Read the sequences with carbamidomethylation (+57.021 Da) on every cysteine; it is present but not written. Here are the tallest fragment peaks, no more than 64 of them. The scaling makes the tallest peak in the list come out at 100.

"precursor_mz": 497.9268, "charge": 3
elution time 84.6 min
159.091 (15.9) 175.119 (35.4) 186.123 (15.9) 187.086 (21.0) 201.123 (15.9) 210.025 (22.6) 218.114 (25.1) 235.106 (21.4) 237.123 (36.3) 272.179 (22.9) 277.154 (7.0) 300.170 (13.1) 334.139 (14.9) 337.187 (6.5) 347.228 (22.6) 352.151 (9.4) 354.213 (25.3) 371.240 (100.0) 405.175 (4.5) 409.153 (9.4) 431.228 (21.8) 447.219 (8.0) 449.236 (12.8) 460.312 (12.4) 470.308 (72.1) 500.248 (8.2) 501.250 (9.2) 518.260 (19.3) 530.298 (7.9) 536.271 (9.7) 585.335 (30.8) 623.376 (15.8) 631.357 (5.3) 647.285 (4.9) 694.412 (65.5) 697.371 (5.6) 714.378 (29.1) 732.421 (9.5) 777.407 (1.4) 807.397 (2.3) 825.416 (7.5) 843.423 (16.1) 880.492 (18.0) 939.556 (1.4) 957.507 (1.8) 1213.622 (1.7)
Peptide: TYSLAIEEDVPVR (prob. 99%)
Calculated mass: 1490.7617 Da
Precursor error: -2.1 ppm
Explained intensity: 53%
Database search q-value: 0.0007
Stretches of unproven order: T1-S3, L4-A5, P11-V12
Peak identities: y(1) +R (175.119); y(3) +PV (371.240); y(3)^2 (186.123); y(4) +V (470.308); y(5) +D (585.335); y(6) +E (714.378); y(7) +E (843.423); b(3) +TYS (352.151); b(5) +LA (536.271); y(3)-NH3 (354.213); y(7)-H2O (825.416); b(3)-H2O (334.139); b(4)-H2O (447.219); b(5)-H2O (518.260); a(2) (237.123); internal-SL (201.123)
Apparently also in the isolation window: LWAYLTVK [z=2] - b(2) (300.170); y(3) (347.228); y(4) (460.312); y(5) (623.376); y(6) (694.412); y(7) (880.492)

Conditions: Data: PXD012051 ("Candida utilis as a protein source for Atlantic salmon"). Derived from Salmo salar. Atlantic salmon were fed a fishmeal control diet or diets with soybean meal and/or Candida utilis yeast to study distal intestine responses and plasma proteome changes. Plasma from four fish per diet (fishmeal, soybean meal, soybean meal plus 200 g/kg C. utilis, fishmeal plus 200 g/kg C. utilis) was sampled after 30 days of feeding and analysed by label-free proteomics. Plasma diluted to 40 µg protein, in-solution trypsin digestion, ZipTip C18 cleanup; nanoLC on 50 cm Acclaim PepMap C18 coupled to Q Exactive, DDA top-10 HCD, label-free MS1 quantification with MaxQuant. Digestion of the proteins employed trypsin. Instrument: Q Exactive.